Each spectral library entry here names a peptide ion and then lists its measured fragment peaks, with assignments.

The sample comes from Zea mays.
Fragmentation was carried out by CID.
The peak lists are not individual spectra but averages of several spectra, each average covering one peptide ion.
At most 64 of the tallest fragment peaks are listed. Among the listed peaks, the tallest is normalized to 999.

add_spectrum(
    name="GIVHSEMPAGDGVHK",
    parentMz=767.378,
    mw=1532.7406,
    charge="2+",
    peaks={780.394: (999, "y8"), 694.312: (648, "b14^2+"), 754.348: (601, "b7"), 758.365: (548, "precursor-H2O^2+"), 632.777: (468, "y12^2+"), 1128.500: (391, "y11 isotope"), 911.416: (332, "y9"), 682.307: (320, "y13^2+"), 494.265: (319, "b5"), 623.782: (316, "y12-H2O^2+"), 1040.453: (306, "y10"), 1127.485: (295, "y11"), 781.384: 258, 629.278: 254, 738.854: (234, "y14^2+"), 623.307: (230, "b6"), 683.347: (217, "y7"), 407.232: (216, "b4"), 703.346: 216, 682.818: (189, "y13^2+ isotope"), 1095.462: 188, 634.275: 187, 612.316: (180, "y6"), 440.256: (158, "y4"), 1109.498: (157, "y11-H2O"), 1265.615: 157, 595.312: (156, "a6"), 369.199: 151, 612.284: 148, 1251.590: 146, 691.080: 141, 922.433: (133, "b9"), 284.163: (130, "y2"), 353.157: 129, 743.357: 128, 254.153: 125, 759.405: 125, 286.177: 123, 678.341: 121, 1094.481: (118, "b11"), 379.231: 116, 749.857: 115, 270.183: (114, "b3"), 555.278: (113, "y5"), 764.365: 111, 1250.561: (108, "b13"), 461.194: 106, 851.399: (106, "b8"), 440.152: 103, 762.382: (100, "y8-H2O"), 497.223: (99, "internal-PAGDGV"), 325.157: 97, 626.322: 92, 757.311: 92, 631.802: 91, 324.165: (90, "internal-VHS"), 469.228: 90, 929.444: 90, 1119.453: 90, 654.297: 89, 769.385: 89, 719.388: 88, 632.461: 87, 677.346: 87}
)
Posterior probability: 99%

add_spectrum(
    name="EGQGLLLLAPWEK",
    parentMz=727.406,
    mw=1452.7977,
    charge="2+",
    peaks={559.279: (999, "y4"), 856.480: (866, "y7"), 630.315: (774, "y5"), 969.563: (709, "y8"), 743.398: (643, "y6"), 739.381: 294, 354.134: (253, "b4-H2O"), 467.218: (232, "b5-H2O"), 711.394: (222, "b7"), 580.301: (215, "b6-H2O"), 1139.670: (213, "y10"), 468.208: 192, 693.384: (188, "b7-H2O"), 457.233: (171, "a5"), 598.308: (160, "b6"), 485.228: (132, "b5"), 439.224: 131, 581.297: (130, "b6-H2O isotope"), 413.175: (128, "internal-PWE"), 297.114: (123, "b3-H2O"), 694.377: (116, "b7-H2O isotope"), 1082.647: (114, "y9"), 553.291: 108, 718.390: (108, "precursor-H2O^2+"), 462.228: (105, "y3"), 440.206: 102, 563.278: 95, 895.513: (93, "b9"), 824.476: (92, "b8"), 470.260: 86, 612.308: (81, "y5-H2O"), 570.313: (79, "a6"), 712.389: (76, "b7 isotope"), 372.145: (74, "b4"), 952.480: 72, 383.186: 71, 337.104: 67, 315.126: (66, "b3"), 683.400: (64, "a7"), 625.862: (64, "y11-H2O^2+ isotope"), 666.372: 63, 564.302: 61, 276.151: (60, "y2"), 356.184: (60, "internal-GQGL"), 487.278: 58, 806.464: (57, "b8-H2O"), 484.212: (56, "internal-APWE"), 654.365: (53, "y12-NH3^2+"), 422.197: 52, 625.363: (48, "y11-H2O^2+"), 365.176: 47, 634.866: 44, 867.518: (42, "a9"), 441.274: 39, 676.354: 37, 877.492: 34, 450.193: 30}
)
Posterior probability: 99%

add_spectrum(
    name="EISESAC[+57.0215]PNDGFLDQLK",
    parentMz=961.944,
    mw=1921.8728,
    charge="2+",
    peaks={1146.568: (999, "y10"), 777.299: (803, "b7"), 617.269: (669, "b6"), 599.259: (557, "b6-H2O"), 840.872: (460, "y15^2+"), 953.426: (435, "precursor-NH3^2+"), 820.445: (410, "y7"), 1306.589: (378, "y11"), 581.253: 375, 546.235: (366, "b5"), 616.283: 302, 503.275: (280, "y4"), 459.203: (255, "b4"), 749.302: (249, "a7"), 759.313: 212, 441.193: (198, "b4-H2O"), 486.171: 186, 741.286: 167, 798.357: 164, 963.999: 153, 424.181: 148, 1049.528: (143, "y9"), 528.220: (123, "b5-H2O"), 944.924: 108, 598.276: 107, 1309.600: 99, 1128.568: (93, "y10-H2O"), 635.303: 90, 668.280: 75, 761.289: 62, 942.375: 61}
)
Posterior probability: 99%

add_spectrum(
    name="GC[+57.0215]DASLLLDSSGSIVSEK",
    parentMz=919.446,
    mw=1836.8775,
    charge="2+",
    peaks={1008.470: (999, "y10"), 1121.553: (828, "y11"), 717.312: (815, "b7"), 604.231: (584, "b6"), 830.396: (546, "b8"), 893.444: (456, "y9"), 1234.637: (428, "y12"), 699.302: (403, "b7-H2O"), 586.219: (387, "b6-H2O"), 363.181: (351, "y3"), 719.382: (329, "y7"), 806.413: (307, "y8"), 689.319: (257, "a7"), 1139.503: 251, 491.147: (246, "b5"), 945.420: (232, "b9"), 910.431: (226, "precursor-H2O^2+"), 462.248: (221, "y4"), 812.387: (219, "b8-H2O"), 498.157: 210, 404.117: (208, "b4"), 576.239: (198, "a6"), 333.081: (184, "b3"), 802.399: (174, "y16-NH3^2+"), 569.193: 156, 662.363: (141, "y6"), 1032.451: (123, "b10"), 1347.718: (122, "y13")}
)
Posterior probability: 99%